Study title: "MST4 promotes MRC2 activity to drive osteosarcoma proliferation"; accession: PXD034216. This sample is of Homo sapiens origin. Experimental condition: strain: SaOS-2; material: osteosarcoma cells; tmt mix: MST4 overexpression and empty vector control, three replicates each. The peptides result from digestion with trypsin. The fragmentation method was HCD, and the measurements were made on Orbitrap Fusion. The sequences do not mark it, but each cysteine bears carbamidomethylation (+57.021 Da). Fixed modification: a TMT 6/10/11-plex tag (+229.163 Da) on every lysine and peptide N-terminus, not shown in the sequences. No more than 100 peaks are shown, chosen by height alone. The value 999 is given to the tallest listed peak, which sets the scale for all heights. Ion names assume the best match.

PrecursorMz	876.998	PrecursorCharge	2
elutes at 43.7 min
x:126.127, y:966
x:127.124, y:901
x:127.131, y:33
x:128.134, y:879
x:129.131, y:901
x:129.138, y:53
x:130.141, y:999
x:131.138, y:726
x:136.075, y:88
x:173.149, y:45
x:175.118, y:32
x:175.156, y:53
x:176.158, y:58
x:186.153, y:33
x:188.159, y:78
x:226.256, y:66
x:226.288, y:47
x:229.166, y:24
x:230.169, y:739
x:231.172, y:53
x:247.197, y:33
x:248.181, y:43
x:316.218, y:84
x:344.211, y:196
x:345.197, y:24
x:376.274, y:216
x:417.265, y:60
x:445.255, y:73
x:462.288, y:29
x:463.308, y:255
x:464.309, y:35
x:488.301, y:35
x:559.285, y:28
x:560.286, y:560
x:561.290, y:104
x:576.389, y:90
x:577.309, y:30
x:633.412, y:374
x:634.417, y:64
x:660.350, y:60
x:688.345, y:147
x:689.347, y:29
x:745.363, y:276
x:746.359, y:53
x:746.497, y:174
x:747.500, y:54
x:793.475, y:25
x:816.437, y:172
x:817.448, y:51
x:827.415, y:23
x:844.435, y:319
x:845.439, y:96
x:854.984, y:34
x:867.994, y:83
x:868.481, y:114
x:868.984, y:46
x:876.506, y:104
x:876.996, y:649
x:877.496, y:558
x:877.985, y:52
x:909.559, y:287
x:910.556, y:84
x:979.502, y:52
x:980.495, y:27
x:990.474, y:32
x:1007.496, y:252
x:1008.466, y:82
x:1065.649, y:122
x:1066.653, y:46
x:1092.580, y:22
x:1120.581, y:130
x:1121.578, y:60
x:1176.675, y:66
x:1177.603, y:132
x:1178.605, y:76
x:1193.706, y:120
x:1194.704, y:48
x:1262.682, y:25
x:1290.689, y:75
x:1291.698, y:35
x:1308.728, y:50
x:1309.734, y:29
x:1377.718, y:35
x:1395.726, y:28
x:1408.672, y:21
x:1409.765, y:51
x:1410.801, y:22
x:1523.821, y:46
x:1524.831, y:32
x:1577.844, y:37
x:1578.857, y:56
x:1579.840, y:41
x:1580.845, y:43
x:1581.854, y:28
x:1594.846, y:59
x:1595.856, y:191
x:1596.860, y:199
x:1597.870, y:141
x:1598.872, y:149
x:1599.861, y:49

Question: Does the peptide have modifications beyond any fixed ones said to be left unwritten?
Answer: No, there is none to report.

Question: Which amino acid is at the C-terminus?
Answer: K, lysine.

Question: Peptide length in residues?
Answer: Number of residues: 12.

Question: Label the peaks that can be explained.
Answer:
ion	m/z
y1+	376.274
y2+	463.308
y3+	576.389
y4+	633.412
y5+	746.497
y6+	909.559
y8+	1065.649
y9+	1193.706
y10+	1308.728
b1+	344.211
b2+	445.255
b3+	560.286
b4+	688.345
b5+	745.363
b6+	844.435
b7+	1007.496
b8+	1120.581
b9+	1177.603
b10+	1290.689
b11+	1377.718
y9-NH3+	1176.675
b6-NH3+	827.415
b7-NH3+	990.474
a1+	316.218
a2+	417.265
a4+	660.350
a6+	816.437
a7+	979.502
a8+	1092.580
p-H2O++	867.994
p-NH3++	868.481
p++	876.996
immonium Y	136.075
cleaved tag	230.169
reporter	126.127
reporter	127.124
reporter	127.131
reporter	128.134
reporter	129.131
reporter	129.138
reporter	130.141
reporter	131.138
cleaved tag 13C	231.172
y2+ 13C	464.309
b3+ 13C	561.290
y4+ 13C	634.417
b4+ 13C	689.347
b5+ 13C	746.359
y5+ 13C	747.500
a6+ 13C	817.448
b6+ 13C	845.439
p-NH3++ 13C	868.984
p++ 13C	877.496
y6+ 13C	910.556
y8+ 13C	1066.653
b8+ 13C	1121.578
b9+ 13C	1178.605
y9+ 13C	1194.704
b10+ 13C	1291.698
y10+ 13C	1309.734

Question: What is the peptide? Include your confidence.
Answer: NTDQGVYLGLSK (confidence 0.99)

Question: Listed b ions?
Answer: b1, b2, b3, b4, b5, b6, b7, b8, b9, b10 and b11.

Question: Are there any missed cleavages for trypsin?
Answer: None present.